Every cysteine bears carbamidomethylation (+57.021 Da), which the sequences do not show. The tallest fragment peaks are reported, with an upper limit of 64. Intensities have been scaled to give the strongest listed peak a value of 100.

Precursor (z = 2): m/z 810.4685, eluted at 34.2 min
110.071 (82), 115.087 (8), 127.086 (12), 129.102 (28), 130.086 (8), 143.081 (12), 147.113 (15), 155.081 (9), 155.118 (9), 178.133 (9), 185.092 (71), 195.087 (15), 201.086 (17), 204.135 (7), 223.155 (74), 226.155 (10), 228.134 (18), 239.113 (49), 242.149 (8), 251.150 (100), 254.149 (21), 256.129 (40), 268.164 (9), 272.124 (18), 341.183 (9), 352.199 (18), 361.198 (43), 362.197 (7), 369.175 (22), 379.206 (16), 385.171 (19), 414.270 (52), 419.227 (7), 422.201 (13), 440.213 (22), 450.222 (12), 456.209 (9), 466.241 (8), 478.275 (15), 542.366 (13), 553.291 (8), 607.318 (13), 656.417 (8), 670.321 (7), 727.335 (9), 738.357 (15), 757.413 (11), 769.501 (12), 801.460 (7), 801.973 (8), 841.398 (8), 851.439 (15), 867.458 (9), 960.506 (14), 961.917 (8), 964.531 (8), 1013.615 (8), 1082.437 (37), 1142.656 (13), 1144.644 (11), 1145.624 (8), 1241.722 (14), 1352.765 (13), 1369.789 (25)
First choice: HLQVEMILNKPGLK (99%)
Precursor mass error: -0.3 ppm | Matched intensity: 53% | From protein: Aldo-keto reductase family 1 member B1 (AKR1B1, P15121) | Taxon: Homo sapiens | Neutral mass: 1618.922 Da | Order taken from the database: H1-L2, P11-L13
Fragment assignments:
| m/z | ion |
|---|---|
| 110.07 | immonium H |
| 127.09 | internal PG-28 |
| 129.10 | y1-18 |
| 130.09 | y1-17 |
| 147.11 | y1 |
| 155.08 | internal PG |
| 223.16 | a2 |
| 226.16 | internal KP |
| 228.13 | internal QV |
| 242.15 | internal LQ |
| 251.15 | b2 |
| 268.16 | internal PGL |
| 361.20 | b3-18 |
| 379.21 | b3 |
| 414.27 | y4 |
| 478.28 | b4 |
| 542.37 | y5 |
| 607.32 | b5 |
| 738.36 | b6 |
| 769.50 | y7 |
| 801.46 | precursor-18^2 |
| 851.44 | b7 |
| 964.53 | b8 |
| 1013.62 | y9 |
| 1142.66 | y10 |
| 1241.72 | y11 |
| 1352.77 | y12-17 |
| 1369.79 | y12 |

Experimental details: organism=Homo sapiens. The sample: run type: fraction series; strain: MHCC97H; material: cells; health: hepatocellular carcinoma; method: Q Exactive, data-dependent LC-MS/MS. Ions fragmented via HCD.